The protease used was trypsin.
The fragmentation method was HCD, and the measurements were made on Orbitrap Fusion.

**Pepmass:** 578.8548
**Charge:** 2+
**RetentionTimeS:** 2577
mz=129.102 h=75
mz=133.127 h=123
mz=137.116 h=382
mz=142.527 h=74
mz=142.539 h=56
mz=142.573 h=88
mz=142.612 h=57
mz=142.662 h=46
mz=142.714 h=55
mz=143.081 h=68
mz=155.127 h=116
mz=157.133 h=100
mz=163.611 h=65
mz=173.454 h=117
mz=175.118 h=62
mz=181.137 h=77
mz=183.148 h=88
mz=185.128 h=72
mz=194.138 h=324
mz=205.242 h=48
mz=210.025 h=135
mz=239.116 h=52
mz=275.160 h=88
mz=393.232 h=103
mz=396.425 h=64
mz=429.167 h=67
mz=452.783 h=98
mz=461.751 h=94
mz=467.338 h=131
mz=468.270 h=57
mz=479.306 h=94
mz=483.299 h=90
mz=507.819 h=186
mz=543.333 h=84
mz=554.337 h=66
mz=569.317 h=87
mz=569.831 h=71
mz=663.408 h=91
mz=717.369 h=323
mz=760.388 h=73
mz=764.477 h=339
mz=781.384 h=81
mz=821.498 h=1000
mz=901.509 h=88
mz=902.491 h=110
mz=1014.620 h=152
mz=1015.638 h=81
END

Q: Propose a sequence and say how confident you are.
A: AAGK[Label:13C(6)15N(2)]GPLATGGIK[Label:13C(6)15N(2)] - 99%

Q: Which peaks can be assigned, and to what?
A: y1 (155.13); y5 (483.30); y6 (554.34); y8 (764.48); y9 (821.50); y10(2+) (479.31); y11 (1014.62); y11(2+) (507.82); y12(2+) (543.33); b2 (143.08); b5 (393.23); y1-H2O (137.12)

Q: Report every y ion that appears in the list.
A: y1, y5, y6, y8, y9, y10, y11 and y12.

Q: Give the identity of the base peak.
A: m/z 821.498 is labelled y9, which refers to the last 9 residues (GPLATGGIK), charge 1+.